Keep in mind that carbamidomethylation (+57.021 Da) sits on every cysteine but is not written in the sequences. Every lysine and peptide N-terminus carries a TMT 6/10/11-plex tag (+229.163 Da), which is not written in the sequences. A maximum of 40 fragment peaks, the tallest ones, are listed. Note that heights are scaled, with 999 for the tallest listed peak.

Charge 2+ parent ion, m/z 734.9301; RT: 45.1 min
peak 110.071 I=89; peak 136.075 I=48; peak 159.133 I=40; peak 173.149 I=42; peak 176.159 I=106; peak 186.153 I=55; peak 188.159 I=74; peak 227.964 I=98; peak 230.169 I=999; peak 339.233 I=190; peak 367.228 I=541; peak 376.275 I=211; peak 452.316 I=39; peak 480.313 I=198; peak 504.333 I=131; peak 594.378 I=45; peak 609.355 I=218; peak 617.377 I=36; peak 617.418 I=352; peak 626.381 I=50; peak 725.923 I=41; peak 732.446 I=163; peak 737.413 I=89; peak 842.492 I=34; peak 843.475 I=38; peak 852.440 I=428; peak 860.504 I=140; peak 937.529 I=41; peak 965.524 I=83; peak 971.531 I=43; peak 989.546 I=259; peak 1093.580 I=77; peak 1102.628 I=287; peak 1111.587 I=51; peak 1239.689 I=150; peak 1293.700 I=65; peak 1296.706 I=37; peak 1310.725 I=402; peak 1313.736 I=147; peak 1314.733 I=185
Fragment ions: 376.275 (y(1) +K), 504.333 (y(2) +Q), 617.418 (y(3) +L), 732.446 (y(4) +D), 860.504 (y(5) +Q), 989.546 (y(6) +E), 1102.628 (y(7) +I), 367.228 (b(1) +H), 480.313 (b(2) +I), 609.355 (b(3) +E), 737.413 (b(4) +Q), 852.440 (b(5) +D), 965.524 (b(6) +L), 1093.580 (b(7) +Q), 842.492 (y(5)-18), 843.475 (y(5)-17), 971.531 (y(6)-18), 339.233 (a(1)), 452.316 (a(2)), 937.529 (a(6)), 725.923 (precursor-18(2+)), 110.071 (imm. H), 230.169 (tag ion)
Possible sequences:
  HIEQDLQK 0.99
PTMs: only the fixed ones
Molecular formula: C59[13C]8H111N15[15N]2O19
Theoretical neutral mass: 1467.8451 Da
Error: +0.4 ppm
Share of listed intensity explained: 74%
Bonds covered: 7 of 7
From protein: Short stop, isoform H (shot, A1Z9J3)
Observed mass: 1467.846 Da

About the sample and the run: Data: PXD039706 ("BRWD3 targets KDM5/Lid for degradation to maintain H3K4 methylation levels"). Derived from Drosophila melanogaster. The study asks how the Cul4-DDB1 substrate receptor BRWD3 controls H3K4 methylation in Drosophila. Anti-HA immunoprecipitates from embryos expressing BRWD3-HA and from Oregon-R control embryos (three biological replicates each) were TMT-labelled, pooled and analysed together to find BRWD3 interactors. The sample: material: embryos; time: 18-24 h after egg laying; extract: anti-HA immunoprecipitation; mixed conditions: BRWD3-HA IP and Oregon-R control IP, 3 replicates each. Peptides were produced with trypsin as the protease. Recorded with HCD fragmentation (instrument: Orbitrap Fusion).